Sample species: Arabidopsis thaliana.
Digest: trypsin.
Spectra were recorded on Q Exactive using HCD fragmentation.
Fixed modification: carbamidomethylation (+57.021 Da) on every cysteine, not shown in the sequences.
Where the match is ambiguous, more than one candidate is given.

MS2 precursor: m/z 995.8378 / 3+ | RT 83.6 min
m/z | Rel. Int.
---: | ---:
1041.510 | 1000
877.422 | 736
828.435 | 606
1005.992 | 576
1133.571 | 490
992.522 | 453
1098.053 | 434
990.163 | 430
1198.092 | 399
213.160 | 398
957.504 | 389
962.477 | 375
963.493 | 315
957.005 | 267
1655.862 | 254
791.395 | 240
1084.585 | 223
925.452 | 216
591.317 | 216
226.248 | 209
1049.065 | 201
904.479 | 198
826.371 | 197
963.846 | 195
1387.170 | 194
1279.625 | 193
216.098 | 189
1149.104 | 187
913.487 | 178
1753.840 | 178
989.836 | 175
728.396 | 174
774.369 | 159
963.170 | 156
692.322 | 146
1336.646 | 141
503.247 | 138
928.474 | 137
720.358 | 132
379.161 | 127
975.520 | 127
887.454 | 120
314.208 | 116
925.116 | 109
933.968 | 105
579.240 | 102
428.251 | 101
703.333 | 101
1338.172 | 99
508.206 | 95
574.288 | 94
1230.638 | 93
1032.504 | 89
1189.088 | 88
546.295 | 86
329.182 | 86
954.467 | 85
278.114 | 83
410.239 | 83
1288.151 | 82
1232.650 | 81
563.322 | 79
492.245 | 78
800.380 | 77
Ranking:
* VLTNYEAIASGLPGTSSQIEKPKS[+79.9663]ETGK, probability 65%
* VLTNYEAIASGLPGTSSQIEKPKSET[+79.9663]GK, probability 30%
Neutral mass: 2984.492 Da
Assigned peaks, taking the likeliest candidate: y7 (826.37), y8 (954.47), y14++ (800.38), y16 (1753.84), y16++ (877.42), y17++ (933.97), y18++ (962.48), y19++ (1005.99), y20++ (1041.51), y21++ (1098.05), y22++ (1133.57), y23++ (1198.09), y24++ (1279.63), y25++ (1336.65), y26++ (1387.17), y26+++ (925.12), b2 (213.16), b3 (314.21), b4 (428.25), b5 (591.32), b6 (720.36), b7 (791.40), b8 (904.48), b9 (975.52), b12 (1232.65), y5-H3PO4 (503.25), y7-H3PO4 (728.40), y16-H3PO4 (1655.86), y16-H3PO4++ (828.44), y17-NH3++ (925.45), y18-H3PO4++ (913.49), y19-H3PO4++ (957.01), y20-H3PO4++ (992.52), y20-H2O++ (1032.50), y21-H3PO4++ (1049.07), y22-H3PO4++ (1084.59), y23-H3PO4++ (1149.10), y23-H2O++ (1189.09), y24-H3PO4++ (1230.64), y26-H3PO4++ (1338.17), b4-H2O (410.24), b5-NH3 (574.29), b6-NH3 (703.33), b7-NH3 (774.37), b8-NH3 (887.45), b9-H2O (957.50), a5 (563.32), p-H3PO4+++ (963.17), p-H2O+++ (989.84), p-NH3+++ (990.16), internal TN (216.10), internal NY (278.11), internal LTN (329.18), internal TNY (379.16), internal LTNY (492.25), internal TNYE (508.21)